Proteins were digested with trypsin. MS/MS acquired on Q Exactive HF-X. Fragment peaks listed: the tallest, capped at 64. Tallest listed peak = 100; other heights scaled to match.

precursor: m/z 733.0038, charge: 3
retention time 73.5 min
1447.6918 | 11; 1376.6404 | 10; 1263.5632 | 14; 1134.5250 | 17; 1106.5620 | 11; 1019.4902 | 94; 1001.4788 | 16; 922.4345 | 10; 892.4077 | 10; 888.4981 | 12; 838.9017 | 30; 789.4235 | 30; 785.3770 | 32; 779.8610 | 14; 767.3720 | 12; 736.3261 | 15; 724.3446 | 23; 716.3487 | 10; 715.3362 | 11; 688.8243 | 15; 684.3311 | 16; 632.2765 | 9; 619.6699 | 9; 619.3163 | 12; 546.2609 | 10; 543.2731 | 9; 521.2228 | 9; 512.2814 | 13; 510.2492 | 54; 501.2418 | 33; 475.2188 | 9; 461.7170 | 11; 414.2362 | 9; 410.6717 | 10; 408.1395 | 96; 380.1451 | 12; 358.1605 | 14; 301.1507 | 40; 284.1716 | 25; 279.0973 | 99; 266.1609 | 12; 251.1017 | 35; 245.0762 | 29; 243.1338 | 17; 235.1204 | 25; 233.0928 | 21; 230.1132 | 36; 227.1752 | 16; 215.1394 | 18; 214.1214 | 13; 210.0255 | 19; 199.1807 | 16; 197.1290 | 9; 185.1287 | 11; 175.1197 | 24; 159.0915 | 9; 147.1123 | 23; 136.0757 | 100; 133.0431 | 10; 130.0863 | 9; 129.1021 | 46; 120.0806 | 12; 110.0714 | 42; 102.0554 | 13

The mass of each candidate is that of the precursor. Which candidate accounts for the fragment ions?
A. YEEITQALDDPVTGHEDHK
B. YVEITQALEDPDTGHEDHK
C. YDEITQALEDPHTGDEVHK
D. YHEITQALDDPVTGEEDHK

C, i.e. YDEITQALEDPHTGDEVHK.

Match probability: 99%
Peak identities: y1 at 147.1123, y2 at 284.1716, y4 at 512.2814, y6 at 684.3311, y7 at 785.3770, y8 at 922.4345, y8 2+ at 461.7170, y9 at 1019.4902, y9 2+ at 510.2492, y10 at 1134.5250, y11 at 1263.5632, y11 2+ at 632.2765, y12 at 1376.6404, y12 2+ at 688.8243, y13 at 1447.6918, y13 2+ at 724.3446, y15 2+ at 838.9017, b2 at 279.0973, b3 at 408.1395, b4 at 521.2228, y1-H2O at 129.1021, y1-NH3 at 130.0863, y2-H2O at 266.1609, y7-H2O at 767.3720, y9-H2O at 1001.4788, y9-H2O 2+ at 501.2418, y13-H2O 2+ at 715.3362, y14-NH3 2+ at 779.8610, a2 at 251.1017, a3 at 380.1451, int AL at 185.1287, int IT-H2O at 197.1290, int IT at 215.1394, int TQ at 230.1132, int PH at 235.1204, int EI at 243.1338, int DE at 245.0762, int TQA at 301.1507, int DEI at 358.1605, int ITQA at 414.2362, imm E at 102.0554, imm H at 110.0714, imm Y at 136.0757